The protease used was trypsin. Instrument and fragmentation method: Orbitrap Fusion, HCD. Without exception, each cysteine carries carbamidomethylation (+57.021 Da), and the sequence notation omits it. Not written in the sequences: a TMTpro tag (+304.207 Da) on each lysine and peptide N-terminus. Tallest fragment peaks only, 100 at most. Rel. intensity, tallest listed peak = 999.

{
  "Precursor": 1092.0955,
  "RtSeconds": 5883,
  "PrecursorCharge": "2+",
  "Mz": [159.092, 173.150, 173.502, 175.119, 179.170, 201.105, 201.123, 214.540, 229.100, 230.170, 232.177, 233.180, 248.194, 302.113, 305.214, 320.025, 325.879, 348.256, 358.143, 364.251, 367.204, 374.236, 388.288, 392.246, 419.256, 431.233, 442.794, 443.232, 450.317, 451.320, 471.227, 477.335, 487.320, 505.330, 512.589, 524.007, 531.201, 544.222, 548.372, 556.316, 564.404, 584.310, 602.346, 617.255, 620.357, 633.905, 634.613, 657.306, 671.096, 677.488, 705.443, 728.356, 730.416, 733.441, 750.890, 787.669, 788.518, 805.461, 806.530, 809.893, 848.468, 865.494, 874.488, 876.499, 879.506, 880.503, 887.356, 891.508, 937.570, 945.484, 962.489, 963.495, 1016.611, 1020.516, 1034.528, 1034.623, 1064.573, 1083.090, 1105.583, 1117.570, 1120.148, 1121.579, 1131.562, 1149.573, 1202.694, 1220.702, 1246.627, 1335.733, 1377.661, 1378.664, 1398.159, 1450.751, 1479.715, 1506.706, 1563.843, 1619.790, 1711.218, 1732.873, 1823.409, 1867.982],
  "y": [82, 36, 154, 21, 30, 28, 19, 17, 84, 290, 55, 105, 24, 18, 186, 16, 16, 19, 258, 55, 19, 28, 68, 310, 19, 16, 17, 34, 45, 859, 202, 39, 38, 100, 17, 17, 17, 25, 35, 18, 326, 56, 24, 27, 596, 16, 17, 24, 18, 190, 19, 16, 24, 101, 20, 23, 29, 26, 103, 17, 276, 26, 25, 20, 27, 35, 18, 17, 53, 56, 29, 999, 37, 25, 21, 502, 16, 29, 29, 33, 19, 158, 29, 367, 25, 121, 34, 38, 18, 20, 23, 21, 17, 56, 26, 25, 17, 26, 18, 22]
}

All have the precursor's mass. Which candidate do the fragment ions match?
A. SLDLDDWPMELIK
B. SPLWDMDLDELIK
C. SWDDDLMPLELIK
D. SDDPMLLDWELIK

Answer: A, SLDLDDWPMELIK. Looking at matched b and y ions, we get 22 for A, 12 for B, 9 for C and 11 for D.

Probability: 99%
Fragment assignments: b6 = 963.495, y1 = 451.320, b3 = 620.357, y6 = 1034.623, b7 = 1149.573, y2 = 564.404, b1 = 392.246, b5 = 848.468, int. PME = 358.143, int. PMEL = 471.227, y3 = 677.488, tag ion = 305.214, a7 = 1121.579, y7 = 1220.702, y4 = 806.530, b4 = 733.441, b2 = 505.330, int. PM = 229.100, imm W = 159.092, int. PMELI = 584.310, b6-H2O = 945.484, b10 = 1506.706, a1 = 364.251, y5 = 937.570, a2 = 477.335, b2-H2O = 487.320, y8 = 1335.733, y6-H2O = 1016.611, b8 = 1246.627, b7-H2O = 1131.562, y4-H2O = 788.518, precursor-H2O²⁺ = 1083.090, int. PM-CO = 201.105, b12 = 1732.873, y10 = 1563.843, int. WPME = 544.222, b11 = 1619.790, y7-H2O = 1202.694, b3-H2O = 602.346, y9 = 1450.751, b9 iso1 = 1378.664, a4 = 705.443, b9 = 1377.661, int. DW = 302.113